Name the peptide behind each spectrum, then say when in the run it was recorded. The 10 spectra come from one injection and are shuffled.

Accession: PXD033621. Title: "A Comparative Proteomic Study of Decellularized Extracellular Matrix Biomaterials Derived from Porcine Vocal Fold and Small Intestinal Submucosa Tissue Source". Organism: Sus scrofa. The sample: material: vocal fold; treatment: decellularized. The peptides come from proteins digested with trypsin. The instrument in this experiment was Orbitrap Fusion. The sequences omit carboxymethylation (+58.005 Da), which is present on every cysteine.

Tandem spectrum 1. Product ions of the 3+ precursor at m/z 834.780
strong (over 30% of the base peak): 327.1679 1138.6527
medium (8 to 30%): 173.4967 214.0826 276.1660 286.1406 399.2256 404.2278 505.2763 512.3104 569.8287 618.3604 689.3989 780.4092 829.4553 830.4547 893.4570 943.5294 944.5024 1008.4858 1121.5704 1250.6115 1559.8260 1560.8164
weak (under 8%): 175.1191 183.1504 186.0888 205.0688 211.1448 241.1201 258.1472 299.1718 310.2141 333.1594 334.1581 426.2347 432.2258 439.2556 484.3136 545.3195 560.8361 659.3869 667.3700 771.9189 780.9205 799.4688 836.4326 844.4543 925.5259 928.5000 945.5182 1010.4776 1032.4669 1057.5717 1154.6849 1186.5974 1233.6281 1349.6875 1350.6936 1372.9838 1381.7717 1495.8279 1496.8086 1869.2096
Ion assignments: 175.1191: y1+, 276.1660: y2+, 404.2278: y3+, 505.2763: y4+, 618.3604: y5+, 689.3989: y6+, 836.4326: y7+, 893.4570: y8+, 1008.4858: y9+, 1121.5704: y10+, 1250.6115: y11+, 1349.6875: y12+, 1559.8260: y14+, 780.4092: y14++, 286.1406: b3+, 399.2256: b4+, 512.3104: b5+, 659.3869: b6+, 844.4543: b8+, 943.5294: b9+, 1381.7717: b13+, 829.4553: y8-CH4SO+, 1057.5717: y10-CH4SO+, 1495.8279: y14-CH4SO+, 925.5259: b9-H2O+, 258.1472: a3+, 484.3136: a5+, 183.1504: int(PL-CO), 186.0888: int(GQ), 211.1448: int(PL), 310.2141: int(VPL), 333.1594: int(FGQ), 432.2258: int(FGQV), 439.2556: int(PLVE), 667.3700: int(PLVEID), 1350.6936: y12+ isotope, 1560.8164: y14+ isotope
Assignment: DGLLLFGQVPLVEIDGM(+15.99)ALTQTR - firm, 99%
RT: 143.8 min

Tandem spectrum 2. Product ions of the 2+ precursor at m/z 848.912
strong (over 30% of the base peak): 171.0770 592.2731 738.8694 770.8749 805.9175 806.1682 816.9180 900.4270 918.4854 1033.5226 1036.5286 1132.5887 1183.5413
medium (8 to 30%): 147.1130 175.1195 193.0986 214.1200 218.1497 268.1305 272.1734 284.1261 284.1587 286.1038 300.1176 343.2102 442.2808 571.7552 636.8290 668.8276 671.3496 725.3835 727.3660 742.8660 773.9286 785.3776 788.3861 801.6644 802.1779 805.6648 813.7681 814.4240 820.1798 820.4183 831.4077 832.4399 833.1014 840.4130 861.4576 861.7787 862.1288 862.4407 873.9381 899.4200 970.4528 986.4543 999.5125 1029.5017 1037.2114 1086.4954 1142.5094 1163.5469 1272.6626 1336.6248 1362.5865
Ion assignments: 147.1130: y1+, 218.1497: y2+, 918.4854: y9+, 1033.5226: y10+, 1132.5887: y11+, 1336.6248: y13+, 668.8276: y13++, 770.8749: y15++, 820.4183: y16++, 214.1200: b3+, 814.4240: y8-NH3+, 636.8290: y13-CH4SO++, 738.8694: y15-CH4SO++, 1362.5865: b14-H2O+, 816.9180: parent-CH4SO++, 840.4130: parent-NH3++
Assignment: GVGFGM(+15.99)VDSEKDAAVAK - firm, 99%
RT: 30.0 min

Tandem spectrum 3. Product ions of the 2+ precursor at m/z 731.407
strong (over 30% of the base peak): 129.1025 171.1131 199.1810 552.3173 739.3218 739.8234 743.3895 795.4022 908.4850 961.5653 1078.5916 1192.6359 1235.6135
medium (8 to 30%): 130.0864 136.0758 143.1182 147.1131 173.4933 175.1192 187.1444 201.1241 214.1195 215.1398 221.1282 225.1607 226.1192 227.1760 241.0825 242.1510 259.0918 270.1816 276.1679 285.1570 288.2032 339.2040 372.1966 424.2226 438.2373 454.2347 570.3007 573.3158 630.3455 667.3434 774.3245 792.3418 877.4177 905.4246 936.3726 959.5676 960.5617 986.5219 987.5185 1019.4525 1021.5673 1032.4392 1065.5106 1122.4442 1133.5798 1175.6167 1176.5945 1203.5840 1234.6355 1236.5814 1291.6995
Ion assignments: 175.1192: y1+, 276.1679: y2+, 552.3173: y4+, 667.3434: y5+, 795.4022: y6+, 908.4850: y7+, 1021.5673: y8+, 1078.5916: y9+, 1192.6359: y10+, 1291.6995: y11+, 171.1131: b2+, 270.1816: b3+, 1175.6167: y10-NH3+, 424.2226: b5-NH3+, 143.1182: a2+, 285.1570: int(AVN), 136.0758: imm Y
Assignment: VAVNGLLQDYLTR - firm, 99%
RT: 91.9 min

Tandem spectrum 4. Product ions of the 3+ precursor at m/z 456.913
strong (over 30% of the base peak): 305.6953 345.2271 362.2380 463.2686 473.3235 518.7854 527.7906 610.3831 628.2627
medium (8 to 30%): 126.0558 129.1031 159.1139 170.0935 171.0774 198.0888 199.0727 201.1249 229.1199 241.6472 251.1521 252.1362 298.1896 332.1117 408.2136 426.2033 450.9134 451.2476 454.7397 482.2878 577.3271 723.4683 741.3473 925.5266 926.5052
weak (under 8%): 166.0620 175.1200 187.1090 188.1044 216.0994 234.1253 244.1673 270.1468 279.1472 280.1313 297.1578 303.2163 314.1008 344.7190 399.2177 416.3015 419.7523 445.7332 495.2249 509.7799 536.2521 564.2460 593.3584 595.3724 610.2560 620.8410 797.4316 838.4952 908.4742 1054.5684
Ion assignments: 303.2163: y2+, 416.3015: y3+, 473.3235: y4+, 610.3831: y5+, 305.6953: y5++, 723.4683: y6+, 362.2380: y6++, 838.4952: y7+, 419.7523: y7++, 925.5266: y8+, 463.2686: y8++, 1054.5684: y9+, 527.7906: y9++, 577.3271: y10++, 620.8410: y11++, 216.0994: b2+, 129.1031: y1-H2O+, 593.3584: y5-NH3+, 518.7854: y9-H2O++, 198.0888: b2-H2O+, 199.0727: b2-NH3+, 297.1578: b3-H2O+, 426.2033: b4-H2O+, 628.2627: b6-H2O+, 741.3473: b7-H2O+, 188.1044: a2+, 450.9134: parent-H2O+++, 159.1139: int(SV-CO), 187.1090: int(SV), 201.1249: int(VE-CO), 229.1199: int(VE), 251.1521: int(IH), 314.1008: int(ESD-H2O), 332.1117: int(ESD), 451.2476: parent-H2O+++ isotope
Assignment: QSVESDIHGLRK - firm, 99%
RT: 17.7 min

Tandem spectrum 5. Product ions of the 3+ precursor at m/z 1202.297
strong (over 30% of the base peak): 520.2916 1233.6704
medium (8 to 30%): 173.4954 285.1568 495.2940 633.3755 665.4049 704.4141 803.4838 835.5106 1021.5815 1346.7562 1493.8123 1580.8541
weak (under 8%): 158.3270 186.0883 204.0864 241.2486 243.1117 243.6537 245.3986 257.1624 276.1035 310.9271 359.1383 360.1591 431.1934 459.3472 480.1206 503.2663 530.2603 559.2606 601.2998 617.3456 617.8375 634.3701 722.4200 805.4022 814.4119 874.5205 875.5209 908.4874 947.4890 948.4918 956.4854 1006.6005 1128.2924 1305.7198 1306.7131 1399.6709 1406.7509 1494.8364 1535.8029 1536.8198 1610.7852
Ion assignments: 520.2916: y4+, 633.3755: y5+, 704.4141: y6+, 803.4838: y7+, 874.5205: y8+, 1021.5815: y9+, 1233.6704: y11+, 617.3456: y11++, 1346.7562: y12+, 1493.8123: y13+, 1580.8541: y14+, 186.0883: b3+, 285.1568: b4+, 495.2940: b6+, 665.4049: b8+, 722.4200: b9+, 835.5106: b10+, 1305.7198: b15+, 1406.7509: b16+, 1535.8029: b17+, 503.2663: y4-NH3+, 257.1624: a4+, 243.1117: int(GNA), 276.1035: int(M(+15.99)Q), 360.1591: int(PDF), 431.1934: int(PDFA), 530.2603: int(PDFAV), 601.2998: int(PDFAVA), 875.5209: y8+ isotope, 1306.7131: b15+ isotope
Assignment: GGAVPIGIGIGNADITEM(+15.99)QTISFIPDFAVAIPTFR - firm, 99%
RT: 155.3 min

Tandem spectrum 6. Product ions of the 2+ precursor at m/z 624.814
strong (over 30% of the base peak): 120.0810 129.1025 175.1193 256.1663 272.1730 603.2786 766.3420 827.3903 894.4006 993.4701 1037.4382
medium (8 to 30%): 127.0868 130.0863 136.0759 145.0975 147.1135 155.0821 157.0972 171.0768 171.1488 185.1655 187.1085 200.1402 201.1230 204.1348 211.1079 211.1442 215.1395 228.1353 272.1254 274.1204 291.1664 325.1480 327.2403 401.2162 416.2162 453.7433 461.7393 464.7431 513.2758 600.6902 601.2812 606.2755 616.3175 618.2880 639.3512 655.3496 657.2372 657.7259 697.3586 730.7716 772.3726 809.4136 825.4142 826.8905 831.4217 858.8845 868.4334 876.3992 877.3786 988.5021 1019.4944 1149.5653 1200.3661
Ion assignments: 175.1193: y1+, 272.1730: y2+, 401.2162: y3+, 603.2786: y5+, 766.3420: y6+, 894.4006: y7+, 993.4701: y8+, 1149.5653: y10+, 157.0972: b2+, 256.1663: b3+, 876.3992: y7-H2O+, 877.3786: y7-NH3+, 129.1025: a2+, 200.1402: int(VQ-CO), 228.1353: int(VQ), 136.0759: imm Y
Assignment: VGVVQYSDEPR - firm, 99%
RT: 28.3 min

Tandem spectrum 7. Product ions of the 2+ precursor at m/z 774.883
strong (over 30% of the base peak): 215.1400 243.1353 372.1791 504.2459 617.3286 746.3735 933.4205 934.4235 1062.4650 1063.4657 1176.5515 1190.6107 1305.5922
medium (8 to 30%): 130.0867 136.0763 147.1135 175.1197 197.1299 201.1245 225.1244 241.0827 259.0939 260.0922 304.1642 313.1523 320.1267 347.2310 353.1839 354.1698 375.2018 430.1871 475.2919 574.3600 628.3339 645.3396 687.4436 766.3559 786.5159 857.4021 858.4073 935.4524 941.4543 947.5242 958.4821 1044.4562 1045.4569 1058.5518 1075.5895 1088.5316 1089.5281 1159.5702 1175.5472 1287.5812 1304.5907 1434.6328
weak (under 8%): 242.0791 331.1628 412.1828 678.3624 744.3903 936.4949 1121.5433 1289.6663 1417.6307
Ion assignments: 147.1135: y1+, 347.2310: y3+, 475.2919: y4+, 574.3600: y5+, 687.4436: y6+, 786.5159: y7+, 947.5242: y8+, 1075.5895: y9+, 1190.6107: y10+, 1289.6663: y11+, 645.3396: y11++, 746.3735: y13++, 260.0922: b3+, 130.0867: y1-NH3+, 1058.5518: y9-NH3+, 242.0791: b3-H2O+, 766.3559: parent-NH3++
Assignment: GDSVDQCVLVQSIK - firm, 99%
RT: 70.8 min

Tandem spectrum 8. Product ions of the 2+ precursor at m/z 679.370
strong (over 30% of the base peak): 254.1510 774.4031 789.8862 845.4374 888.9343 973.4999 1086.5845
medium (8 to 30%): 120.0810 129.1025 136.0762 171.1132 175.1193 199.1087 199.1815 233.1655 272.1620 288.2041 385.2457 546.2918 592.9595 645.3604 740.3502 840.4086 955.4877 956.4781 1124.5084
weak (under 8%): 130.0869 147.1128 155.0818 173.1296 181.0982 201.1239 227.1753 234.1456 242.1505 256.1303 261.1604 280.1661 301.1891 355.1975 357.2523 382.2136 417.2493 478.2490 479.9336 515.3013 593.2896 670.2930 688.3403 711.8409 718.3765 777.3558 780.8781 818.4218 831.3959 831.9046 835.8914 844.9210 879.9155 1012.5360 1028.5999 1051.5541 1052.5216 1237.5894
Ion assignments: 175.1193: y1+, 288.2041: y2+, 417.2493: y3+, 546.2918: y4+, 645.3604: y5+, 774.4031: y6+, 845.4374: y7+, 973.4999: y8+, 1086.5845: y9+, 272.1620: b3+, 385.2457: b4+, 955.4877: y8-H2O+, 956.4781: y8-NH3+, 478.2490: y8-H2O++, 254.1510: b3-H2O+, 1052.5216: b10-H2O+, 357.2523: a4+, 173.1296: int(SL-CO), 199.1815: int(LL-CO), 201.1239: int(SL), 227.1753: int(LL), 242.1505: int(LQ)
Assignment: ASLLQAEVEELR - firm, 99%
RT: 79.7 min

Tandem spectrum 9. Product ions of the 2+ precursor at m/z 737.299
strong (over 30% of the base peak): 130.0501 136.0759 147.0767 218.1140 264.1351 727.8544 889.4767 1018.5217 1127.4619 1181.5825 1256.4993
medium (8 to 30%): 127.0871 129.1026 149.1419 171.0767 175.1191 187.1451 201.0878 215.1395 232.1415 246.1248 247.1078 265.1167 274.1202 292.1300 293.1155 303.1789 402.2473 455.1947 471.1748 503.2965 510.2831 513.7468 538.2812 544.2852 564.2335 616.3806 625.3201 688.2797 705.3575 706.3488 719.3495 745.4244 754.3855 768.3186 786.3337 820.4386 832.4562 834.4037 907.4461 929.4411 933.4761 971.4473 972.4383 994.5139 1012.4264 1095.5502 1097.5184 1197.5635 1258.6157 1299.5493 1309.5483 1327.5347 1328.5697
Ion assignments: 147.0767: y1+, 218.1140: y2+, 688.2797: y6+, 215.1395: b2+, 538.2812: b4+, 625.3201: b5+, 786.3337: b6+, 1012.4264: b8+, 1127.4619: b9+, 564.2335: b9++, 1256.4993: b10+, 1327.5347: b11+, 130.0501: y1-NH3+, 201.0878: y2-NH3+, 768.3186: b6-H2O+, 1309.5483: b11-H2O+, 187.1451: a2+, 510.2831: a4+, 471.1748: int(PEDE)
Assignment: LTWHSCPEDEAQ - firm, 99%
Likely interfering peptide: QYYEGSEITVAGR, charge 2, m/z 736.85; its peaks: 175.1191: y1+, 232.1415: y2+, 292.1300: b2+, 303.1789: y3+, 402.2473: y4+, 455.1947: b3+, 503.2965: y5+, 616.3806: y6+, 745.4244: y7+, 832.4562: y8+, 889.4767: y9+, 1018.5217: y10+, 1181.5825: y11+
RT: 41.0 min

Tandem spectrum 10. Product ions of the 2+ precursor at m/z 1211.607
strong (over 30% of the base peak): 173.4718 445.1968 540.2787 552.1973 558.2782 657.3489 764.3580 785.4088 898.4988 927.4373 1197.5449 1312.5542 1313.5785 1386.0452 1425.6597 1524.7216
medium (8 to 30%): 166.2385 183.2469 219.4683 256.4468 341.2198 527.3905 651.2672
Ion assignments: 552.1973: y4+, 651.2672: y5+, 764.3580: y6+, 1197.5449: y10+, 1312.5542: y11+, 1425.6597: y12+, 1524.7216: y13+, 445.1968: b4+, 558.2782: b5+, 657.3489: b6+, 785.4088: b7+, 898.4988: b8+, 341.2198: int(LVQ)
Assignment: SEVELVQIVIDGVNYLVDCEK - firm, 99%
RT: 171.2 min